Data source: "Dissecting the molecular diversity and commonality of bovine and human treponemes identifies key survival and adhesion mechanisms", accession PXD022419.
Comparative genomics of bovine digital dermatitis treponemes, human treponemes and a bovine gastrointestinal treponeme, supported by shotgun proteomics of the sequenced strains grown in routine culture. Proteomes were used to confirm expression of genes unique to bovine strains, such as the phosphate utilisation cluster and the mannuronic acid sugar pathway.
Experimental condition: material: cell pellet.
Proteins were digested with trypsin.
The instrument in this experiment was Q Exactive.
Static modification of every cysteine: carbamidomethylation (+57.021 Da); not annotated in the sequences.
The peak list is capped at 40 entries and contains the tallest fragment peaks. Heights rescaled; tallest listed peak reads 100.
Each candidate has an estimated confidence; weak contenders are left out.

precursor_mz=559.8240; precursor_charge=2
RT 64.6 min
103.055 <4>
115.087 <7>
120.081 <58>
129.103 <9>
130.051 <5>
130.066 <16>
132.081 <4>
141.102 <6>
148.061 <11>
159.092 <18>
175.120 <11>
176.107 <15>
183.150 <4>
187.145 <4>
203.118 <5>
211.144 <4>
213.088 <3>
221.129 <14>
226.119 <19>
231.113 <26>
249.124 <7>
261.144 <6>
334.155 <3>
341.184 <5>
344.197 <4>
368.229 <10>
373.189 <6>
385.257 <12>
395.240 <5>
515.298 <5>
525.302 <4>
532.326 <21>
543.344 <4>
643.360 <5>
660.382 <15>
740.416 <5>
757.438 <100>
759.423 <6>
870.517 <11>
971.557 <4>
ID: FTLPQFPLR
Confidence: almost certain
Modified residues: none | Precursor mass error: +4.5 ppm | Matched intensity: 70% | Bonds covered: 6 of 8 | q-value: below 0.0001 | Residues whose order the peaks leave open: F1-T2, P7-L8
Labelled peaks:
757.438 y6
120.081 imm. F
231.113 b2-18
532.326 y4
226.119 PQ internal
660.382 y5
221.129 a2
385.257 y3
870.517 y7
175.120 y1
368.229 y3-17
249.124 b2
373.189 PQF internal
515.298 y4-17
643.360 y5-17
740.416 y6-17
183.150 LP-28 internal
211.144 LP internal
344.197 b3-18